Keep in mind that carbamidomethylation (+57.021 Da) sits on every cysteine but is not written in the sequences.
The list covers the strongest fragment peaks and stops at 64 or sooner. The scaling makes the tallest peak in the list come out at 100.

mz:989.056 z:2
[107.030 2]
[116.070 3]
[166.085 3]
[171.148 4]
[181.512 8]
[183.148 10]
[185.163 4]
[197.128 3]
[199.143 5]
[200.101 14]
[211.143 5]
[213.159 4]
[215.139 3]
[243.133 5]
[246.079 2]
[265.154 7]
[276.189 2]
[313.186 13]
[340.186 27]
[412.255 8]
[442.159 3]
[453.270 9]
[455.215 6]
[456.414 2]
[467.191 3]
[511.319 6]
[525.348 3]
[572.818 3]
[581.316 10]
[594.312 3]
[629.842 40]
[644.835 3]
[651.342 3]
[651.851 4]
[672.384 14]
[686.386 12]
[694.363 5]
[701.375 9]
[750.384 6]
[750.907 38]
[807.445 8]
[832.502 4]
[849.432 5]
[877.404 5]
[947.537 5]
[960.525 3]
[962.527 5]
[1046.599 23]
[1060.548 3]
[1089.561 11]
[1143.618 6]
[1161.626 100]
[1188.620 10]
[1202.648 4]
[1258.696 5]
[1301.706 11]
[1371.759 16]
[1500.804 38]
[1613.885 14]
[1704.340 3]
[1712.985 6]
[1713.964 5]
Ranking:
- AQLVVIAHDVDPIELVVF, 0.99
Formula: C93H149N21O26 | Cleavages seen: 14 of 17 | Protein match: Large ribosomal subunit protein eL8 (RPL7A, P62424) | Position in protein: 152-169 | Neutral mass: 1976.097 Da | Specificity: one end was not made by the enzyme | Stretches of unproven order: A1-Q2, I6-H8
Peak annotations: {"166.085": "y1", "171.148": "int. VV-28", "183.148": "int. PI-28", "185.163": "int. LV-28", "199.143": "int. VV", "200.101": "b2", "211.143": "int. PI", "213.159": "int. LV", "215.139": "int. IE-28", "243.133": "int. IE", "265.154": "y2", "313.186": "b3", "340.186": "int. PIE", "412.255": "b4", "453.270": "int. PIEL", "455.215": "int. DPIE", "467.191": "int. HDVD", "511.319": "b5", "581.316": "b11(2+)", "629.842": "b12(2+)", "686.386": "b13(2+)", "750.907": "b14(2+)", "807.445": "b15(2+)", "832.502": "b8", "947.537": "b9", "1046.599": "b10", "1143.618": "b11-18", "1161.626": "b11", "1371.759": "b13", "1500.804": "b14", "1613.885": "b15"}

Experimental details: Species: Homo sapiens. The enzyme used for digestion was trypsin. Instrument used: Orbitrap Eclipse.